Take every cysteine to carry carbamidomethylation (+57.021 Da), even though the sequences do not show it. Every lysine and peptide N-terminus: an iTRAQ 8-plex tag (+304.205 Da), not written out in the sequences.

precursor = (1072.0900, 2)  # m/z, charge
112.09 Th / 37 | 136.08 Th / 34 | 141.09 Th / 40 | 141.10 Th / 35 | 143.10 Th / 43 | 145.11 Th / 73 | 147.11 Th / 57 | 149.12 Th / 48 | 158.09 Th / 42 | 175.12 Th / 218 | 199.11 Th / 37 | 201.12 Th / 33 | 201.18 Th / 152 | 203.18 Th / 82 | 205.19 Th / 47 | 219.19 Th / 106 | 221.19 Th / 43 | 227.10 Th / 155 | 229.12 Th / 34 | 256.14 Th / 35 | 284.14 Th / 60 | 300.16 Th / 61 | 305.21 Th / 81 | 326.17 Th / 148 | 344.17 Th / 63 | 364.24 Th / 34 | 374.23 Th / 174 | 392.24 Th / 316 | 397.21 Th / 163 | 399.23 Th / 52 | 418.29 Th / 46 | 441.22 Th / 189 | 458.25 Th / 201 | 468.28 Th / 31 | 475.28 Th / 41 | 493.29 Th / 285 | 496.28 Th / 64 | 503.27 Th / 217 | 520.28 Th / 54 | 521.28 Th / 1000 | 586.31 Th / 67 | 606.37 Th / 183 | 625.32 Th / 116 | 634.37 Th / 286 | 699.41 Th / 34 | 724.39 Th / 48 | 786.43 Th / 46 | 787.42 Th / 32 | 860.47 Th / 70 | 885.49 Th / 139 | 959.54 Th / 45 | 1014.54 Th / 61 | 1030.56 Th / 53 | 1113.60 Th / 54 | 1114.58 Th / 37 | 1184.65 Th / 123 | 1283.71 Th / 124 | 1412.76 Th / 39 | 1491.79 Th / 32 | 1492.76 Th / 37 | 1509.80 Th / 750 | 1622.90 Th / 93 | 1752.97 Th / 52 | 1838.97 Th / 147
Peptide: SEIPEVAVEVSLQPWR (99%)
PTMs: only the fixed ones | Molecular formula: C90[13C]7H155N24[15N]O29 | Precursor mass error: +1.2 ppm | Bonds covered: 13 of 15 | Source protein: Uroporphyrinogen decarboxylase (URO-D) domain-containing protein (PTTT1_LOCUS46382, A0A8J9SEX5) | Species: Phaeodactylum tricornutum | Residues the ladder does not order: S11-L12, P14-W15
Assigned peaks: y1 175.12; y3 458.25; y4 586.31; y6 786.43; y7 885.49; y8 1014.54; y9 1113.60; y10 1184.65; y11 1283.71; y12 1412.76; y13 1509.80; y14 1622.90; b1 392.24; b2 521.28; b3 634.37; b5 860.47; b6 959.54; b7 1030.56; y1-NH3 158.09; y2-NH3 344.17; y3-NH3 441.22; y13-H2O 1491.79; y13-NH3 1492.76; b2-H2O 503.27; a1 364.24; a2 493.29; a3 606.37; internal PE-CO 199.11; internal SL 201.12; internal PE 227.10; internal EV 229.12; internal PW-CO 256.14; internal PW 284.14; internal EVA 300.16; internal PEV 326.17; internal PEVA 397.21; internal EVAV 399.23; internal PEVAV 496.28; internal PEVAVE 625.32; immonium R-NH3 112.09

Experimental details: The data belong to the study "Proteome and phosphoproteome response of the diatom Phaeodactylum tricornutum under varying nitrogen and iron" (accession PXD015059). Species sampled: Phaeodactylum tricornutum. Experimental condition: material: cells. Digestion protease: trypsin. The experiment used LTQ Orbitrap Velos as its mass spectrometer.